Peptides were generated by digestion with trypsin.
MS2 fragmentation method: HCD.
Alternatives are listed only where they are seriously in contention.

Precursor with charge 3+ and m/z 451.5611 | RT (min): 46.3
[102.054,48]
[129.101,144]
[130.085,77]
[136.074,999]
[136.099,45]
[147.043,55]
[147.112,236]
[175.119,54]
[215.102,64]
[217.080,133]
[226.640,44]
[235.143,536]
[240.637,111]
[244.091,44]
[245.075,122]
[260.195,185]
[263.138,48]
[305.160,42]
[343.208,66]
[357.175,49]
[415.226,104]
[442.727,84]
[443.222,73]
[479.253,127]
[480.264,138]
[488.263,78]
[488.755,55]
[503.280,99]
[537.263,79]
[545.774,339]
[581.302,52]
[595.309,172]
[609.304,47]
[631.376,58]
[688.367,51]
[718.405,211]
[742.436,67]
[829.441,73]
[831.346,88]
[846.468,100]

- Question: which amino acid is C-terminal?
  That is lysine (K).

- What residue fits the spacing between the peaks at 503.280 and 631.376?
  Gap of 128.096 observed, consistent with residue mass 128.095 for lysine (K).

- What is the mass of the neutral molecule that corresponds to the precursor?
  By the relation M = (m/z − 1.00728) × 3, M is 1351.661 Da.

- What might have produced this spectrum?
    YVDEQSKNELK: secure, 99%

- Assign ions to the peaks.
  147.11,y1
260.20,y2
503.28,y4
631.38,y5
718.41,y6
846.47,y7
488.26,y8++
545.77,y9++
595.31,y10++
263.14,b2
129.10,y1-H2O
130.09,y1-NH3
829.44,y7-NH3
415.23,y7-NH3++
479.25,y8-H2O++
537.26,y9-NH3++
235.14,a2
215.10,internal-VD
217.08,internal-DE-CO
244.09,internal-NE
245.08,internal-DE
357.18,internal-NEL
102.05,immonium E
136.07,immonium Y

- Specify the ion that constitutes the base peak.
  The peak at m/z 136.074 is the ion immonium Y, which here means the immonium ion of tyrosine.